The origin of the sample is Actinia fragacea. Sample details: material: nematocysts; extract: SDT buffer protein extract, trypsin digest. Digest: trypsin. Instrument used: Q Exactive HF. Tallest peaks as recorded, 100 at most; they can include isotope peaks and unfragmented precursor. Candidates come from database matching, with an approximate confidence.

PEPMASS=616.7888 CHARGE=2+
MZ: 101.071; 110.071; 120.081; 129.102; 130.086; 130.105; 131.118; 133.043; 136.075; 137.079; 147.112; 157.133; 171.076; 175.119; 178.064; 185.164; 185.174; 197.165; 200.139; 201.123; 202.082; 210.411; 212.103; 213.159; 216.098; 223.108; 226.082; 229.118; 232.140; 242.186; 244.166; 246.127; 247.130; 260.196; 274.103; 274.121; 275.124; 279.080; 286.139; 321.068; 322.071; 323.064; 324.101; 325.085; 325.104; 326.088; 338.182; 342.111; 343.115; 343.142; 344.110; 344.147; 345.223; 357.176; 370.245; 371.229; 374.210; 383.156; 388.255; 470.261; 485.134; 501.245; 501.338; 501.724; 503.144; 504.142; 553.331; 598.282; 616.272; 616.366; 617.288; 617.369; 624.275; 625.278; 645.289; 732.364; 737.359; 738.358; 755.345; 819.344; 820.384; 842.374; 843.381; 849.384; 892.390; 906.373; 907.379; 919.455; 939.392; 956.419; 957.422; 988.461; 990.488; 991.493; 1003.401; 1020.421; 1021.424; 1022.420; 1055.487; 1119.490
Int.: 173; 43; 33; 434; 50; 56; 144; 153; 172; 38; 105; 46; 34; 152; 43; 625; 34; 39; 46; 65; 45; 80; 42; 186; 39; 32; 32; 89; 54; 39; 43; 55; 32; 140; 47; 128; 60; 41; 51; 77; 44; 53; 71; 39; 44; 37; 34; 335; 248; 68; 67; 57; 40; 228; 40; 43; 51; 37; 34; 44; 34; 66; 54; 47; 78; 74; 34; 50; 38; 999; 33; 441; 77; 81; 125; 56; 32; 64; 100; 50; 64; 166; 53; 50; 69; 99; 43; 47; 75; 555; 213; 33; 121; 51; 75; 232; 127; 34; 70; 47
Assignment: IVNSGNM(ox)YYR (99%)
Modifications: oxidation on M7 | Molecular formula: C53H81N15O17S | Calculated monoisotopic mass: 1231.5656 Da | Bonds covered: 7 of 9 | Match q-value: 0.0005 | Observed mass: 1231.563 Da
Assigned peaks: 136.08: imm. Y, 137.08: imm. Y+i, 175.12: y1, 185.16: a2, 213.16: b2, 338.18: y2, 501.25: y3, 755.35: y6-CH4SO, 819.34: y6, 842.37: y7-CH4SO, 843.38: y7-CH4SO+i, 906.37: y7, 907.38: y7+i, 956.42: y8-CH4SO, 957.42: y8-CH4SO+i, 1003.40: y8-NH3, 1020.42: y8, 1021.42: y8+i, 1022.42: y8+2i, 1055.49: y9-CH4SO, 1119.49: y9